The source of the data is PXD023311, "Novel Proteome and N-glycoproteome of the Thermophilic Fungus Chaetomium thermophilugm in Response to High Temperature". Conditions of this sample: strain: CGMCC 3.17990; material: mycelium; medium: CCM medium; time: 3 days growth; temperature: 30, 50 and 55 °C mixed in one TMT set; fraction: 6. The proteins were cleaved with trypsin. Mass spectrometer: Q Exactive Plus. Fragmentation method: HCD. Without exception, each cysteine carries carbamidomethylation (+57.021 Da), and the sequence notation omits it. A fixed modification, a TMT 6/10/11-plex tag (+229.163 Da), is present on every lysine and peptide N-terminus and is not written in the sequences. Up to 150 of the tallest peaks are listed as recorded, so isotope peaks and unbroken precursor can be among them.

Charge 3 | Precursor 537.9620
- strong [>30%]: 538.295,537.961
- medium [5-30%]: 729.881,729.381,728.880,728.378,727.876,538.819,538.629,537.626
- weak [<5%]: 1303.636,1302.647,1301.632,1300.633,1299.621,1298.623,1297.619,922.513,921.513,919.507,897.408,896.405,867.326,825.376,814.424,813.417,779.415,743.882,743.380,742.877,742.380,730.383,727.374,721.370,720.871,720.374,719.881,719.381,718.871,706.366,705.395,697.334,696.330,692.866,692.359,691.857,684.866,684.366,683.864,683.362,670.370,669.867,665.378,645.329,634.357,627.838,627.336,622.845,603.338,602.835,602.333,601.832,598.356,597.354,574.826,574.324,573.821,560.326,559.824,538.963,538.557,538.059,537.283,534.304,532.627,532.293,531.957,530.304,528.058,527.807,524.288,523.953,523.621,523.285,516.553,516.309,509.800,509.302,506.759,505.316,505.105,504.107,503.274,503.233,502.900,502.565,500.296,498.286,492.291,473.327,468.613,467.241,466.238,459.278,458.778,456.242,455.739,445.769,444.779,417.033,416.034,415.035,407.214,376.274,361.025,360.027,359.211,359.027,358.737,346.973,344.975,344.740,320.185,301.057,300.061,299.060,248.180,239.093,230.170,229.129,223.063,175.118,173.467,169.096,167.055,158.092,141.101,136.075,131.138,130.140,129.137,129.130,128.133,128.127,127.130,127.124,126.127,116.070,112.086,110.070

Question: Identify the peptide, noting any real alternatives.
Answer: EKAETEGYAR [0.99]

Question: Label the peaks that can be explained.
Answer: 175.12 [y1] | 466.24 [y4] | 696.33 [y6] | 825.38 [y7] | 896.41 [y8] | 627.34 [y9^2] | 359.21 [b1] | 358.74 [b2^2] | 458.78 [b4^2] | 509.30 [b5^2] | 573.82 [b6^2] | 602.33 [b7^2] | 683.86 [b8^2] | 719.38 [b9^2] | 158.09 [y1-NH3] | 229.13 [y2-NH3] | 500.30 [b5-H2O^2] | 531.96 [p-H2O^3] | 537.96 [p^3] | 112.09 [immonium R-NH3] | 136.08 [immonium Y] | 230.17 [tag ion] | 126.13 [reporter] | 127.12 [reporter] | 127.13 [reporter] | 128.13 [reporter] | 128.13 [reporter] | 129.13 [reporter] | 129.14 [reporter] | 130.14 [reporter] | 131.14 [reporter] | 459.28 [b4^2 isotope] | 467.24 [y4 isotope] | 509.80 [b5^2 isotope] | 532.29 [p-H2O^3 isotope] | 532.63 [p-H2O^3 2nd isotope] | 538.30 [p^3 isotope] | 538.63 [p^3 2nd isotope] | 538.96 [p^3 3rd isotope] | 574.32 [b6^2 isotope] | 574.83 [b6^2 2nd isotope] | 602.84 [b7^2 isotope] | 603.34 [b7^2 2nd isotope] | 627.84 [y9^2 isotope] | 684.37 [b8^2 isotope] | 684.87 [b8^2 2nd isotope] | 697.33 [y6 isotope] | 719.88 [b9^2 isotope] | 897.41 [y8 isotope]

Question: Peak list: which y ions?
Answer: y1, y4, y6, y7, y8 and y9.

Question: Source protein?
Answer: PWI domain-containing protein (CTHT_0035420, G0S6S4, Chaetomium thermophilum), residues 471 to 480.

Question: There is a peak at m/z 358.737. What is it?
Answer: At m/z 358.737: b2^2, corresponding to the first 2 residues (EK), charge 2+.

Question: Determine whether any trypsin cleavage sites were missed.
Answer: 1 skipped, after K2.